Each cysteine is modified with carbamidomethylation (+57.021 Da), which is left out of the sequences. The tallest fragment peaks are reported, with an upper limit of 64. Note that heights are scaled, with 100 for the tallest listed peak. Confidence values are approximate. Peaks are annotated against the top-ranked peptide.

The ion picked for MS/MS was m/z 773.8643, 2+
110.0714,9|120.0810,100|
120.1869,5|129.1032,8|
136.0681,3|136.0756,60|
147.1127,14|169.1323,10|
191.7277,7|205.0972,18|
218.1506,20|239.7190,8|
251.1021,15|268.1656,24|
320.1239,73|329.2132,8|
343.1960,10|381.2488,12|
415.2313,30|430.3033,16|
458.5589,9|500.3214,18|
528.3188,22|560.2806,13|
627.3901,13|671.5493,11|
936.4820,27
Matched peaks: 120.0810: imm(F), 320.1239: b3, 136.0756: imm(Y), 936.4820: y9, 218.1506: y2, 205.0972: b2, 147.1127: y1, 129.1032: y1-H2O
Match: FGDYQSNVAM(+15.99)SLAK
How sure: 90%
Mass error: +0.5 ppm | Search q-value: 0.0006 | Precursor neutral mass: 1545.714 Da | Order not shown by the fragments: F1-G2, Y4-Q5, S6-L12

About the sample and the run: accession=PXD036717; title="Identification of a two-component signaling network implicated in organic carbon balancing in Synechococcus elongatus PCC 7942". The sample analysed here came from Synechococcus elongatus PCC 7942 = FACHB-805. The study looks for two-component signaling proteins in Synechococcus elongatus PCC 7942 that may sense sugar or energy status, using a strain engineered to export sucrose (CscB-SPS). Proximity labeling with APEX2 fused to RpaA, CikB, ManS or NblS mapped the protein interactors of each factor against the parent strain without the fusion. The runs here are combined search outputs for each bait-versus-control comparison. Sample details: strain: PCC 7942; material: cells; genotype: sucrose export strain (CscB-SPS); extract: streptavidin-enriched biotinylated proteins; comparison: RpaA-APEX2 bait versus parent strain without fusion. Digest: trypsin. Data were collected on Q Exactive. Charge deconvolution was applied to those fragments whose charge was readable.